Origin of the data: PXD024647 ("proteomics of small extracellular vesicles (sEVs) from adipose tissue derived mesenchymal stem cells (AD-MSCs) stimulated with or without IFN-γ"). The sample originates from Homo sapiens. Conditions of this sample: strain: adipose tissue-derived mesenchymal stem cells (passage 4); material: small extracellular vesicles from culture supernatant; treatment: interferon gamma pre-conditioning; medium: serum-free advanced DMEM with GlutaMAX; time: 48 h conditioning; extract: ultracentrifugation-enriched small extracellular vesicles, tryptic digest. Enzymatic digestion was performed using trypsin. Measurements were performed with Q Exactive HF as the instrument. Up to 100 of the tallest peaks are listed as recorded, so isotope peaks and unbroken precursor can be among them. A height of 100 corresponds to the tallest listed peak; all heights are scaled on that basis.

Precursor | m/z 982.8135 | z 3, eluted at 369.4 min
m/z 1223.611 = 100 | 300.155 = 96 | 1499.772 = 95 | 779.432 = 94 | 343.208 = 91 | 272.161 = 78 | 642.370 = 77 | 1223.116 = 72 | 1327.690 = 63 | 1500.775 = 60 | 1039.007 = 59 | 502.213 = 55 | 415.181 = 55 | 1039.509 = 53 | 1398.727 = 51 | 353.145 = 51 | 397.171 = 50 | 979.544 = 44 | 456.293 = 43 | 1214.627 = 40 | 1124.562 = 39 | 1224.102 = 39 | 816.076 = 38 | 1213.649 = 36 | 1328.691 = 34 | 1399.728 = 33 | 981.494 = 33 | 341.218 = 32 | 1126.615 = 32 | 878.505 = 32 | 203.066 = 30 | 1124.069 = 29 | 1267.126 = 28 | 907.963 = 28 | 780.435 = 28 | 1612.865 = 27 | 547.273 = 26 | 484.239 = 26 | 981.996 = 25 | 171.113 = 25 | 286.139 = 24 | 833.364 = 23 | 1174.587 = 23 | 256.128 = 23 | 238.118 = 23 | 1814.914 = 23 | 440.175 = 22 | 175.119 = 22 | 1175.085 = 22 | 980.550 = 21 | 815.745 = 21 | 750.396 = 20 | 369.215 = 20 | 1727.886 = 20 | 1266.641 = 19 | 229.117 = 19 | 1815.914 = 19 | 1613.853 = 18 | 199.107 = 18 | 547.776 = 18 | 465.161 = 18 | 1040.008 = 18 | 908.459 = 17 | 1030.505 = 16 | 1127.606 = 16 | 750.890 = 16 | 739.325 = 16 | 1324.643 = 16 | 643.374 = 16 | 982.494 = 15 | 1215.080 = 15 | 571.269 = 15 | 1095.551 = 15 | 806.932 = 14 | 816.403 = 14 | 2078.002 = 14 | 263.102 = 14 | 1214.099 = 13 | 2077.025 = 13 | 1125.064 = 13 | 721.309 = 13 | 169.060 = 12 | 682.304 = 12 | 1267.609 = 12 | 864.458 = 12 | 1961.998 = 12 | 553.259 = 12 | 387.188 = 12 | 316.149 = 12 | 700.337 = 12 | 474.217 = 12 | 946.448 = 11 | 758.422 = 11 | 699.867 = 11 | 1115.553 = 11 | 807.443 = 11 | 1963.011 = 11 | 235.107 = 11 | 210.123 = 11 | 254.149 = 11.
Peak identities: y(22)++ 13C at 1223.61, b(3) at 300.16, y(13) at 1499.77, y(6) at 779.43, y(3) at 343.21, a(3) at 272.16, y(5) at 642.37, y(22)++ at 1223.12, y(11) at 1327.69, y(13) 13C at 1500.78, y(18)++ at 1039.01, b(5) at 502.21, b(4) at 415.18, y(18)++ 13C at 1039.51, y(12) at 1398.73, b(4)-H2O at 397.17, y(8) at 979.54, y(4) at 456.29, y(20)++ 13C at 1124.56, y(22)++ 13C2 at 1224.10, y(10) at 1213.65, y(11) 13C at 1328.69, y(12) 13C at 1399.73, y(9) at 1126.62, y(7) at 878.51, DS internal at 203.07, y(20)++ at 1124.07, y(16)++ at 907.96, y(6) 13C at 780.44, y(14) at 1612.87, PTGID internal at 484.24, GL internal at 171.11, GLD internal at 286.14, y(21)++ at 1174.59, PTG internal at 256.13, PTG-H2O internal at 238.12, y(16) at 1814.91, y(1) at 175.12, y(21)++ 13C at 1175.09, y(8) 13C at 980.55, y(13)++ at 750.40, PTGI internal at 369.22, y(15) at 1727.89, y(23)++ at 1266.64, LD internal at 229.12, y(16) 13C at 1815.91, PT internal at 199.11, DFSD internal at 465.16, y(18)++ 13C2 at 1040.01, y(16)++ 13C at 908.46, y(18)-NH3++ at 1030.51, b(8)-H2O at 739.33, y(5) 13C at 643.37, y(19)++ at 1095.55, y(14)++ at 806.93, DF internal at 263.10, y(22)-H2O++ at 1214.10, y(18) at 2077.03, y(20)++ 13C2 at 1125.06, b(2)-H2O at 169.06, b(7)-H2O at 682.30, y(15)++ at 864.46, y(17) at 1962.00, a(4) at 387.19, LDS internal at 316.15, a(5) at 474.22, y(12)++ at 699.87, y(20)-NH3++ at 1115.55, y(17) 13C at 1963.01, FS internal at 235.11
Candidates:
1) (fo)-TGLDSPTGIDFSDITANSFTVHWIAPR, probability 0.70
2) T(fo)GLDSPTGIDFSDITANSFTVHWIAPR, probability 0.15
Localization is not certain.
From protein: Fibronectin (FN1, P02751)
Protein positions: 1447-1473
Neutral mass: 2945.419 Da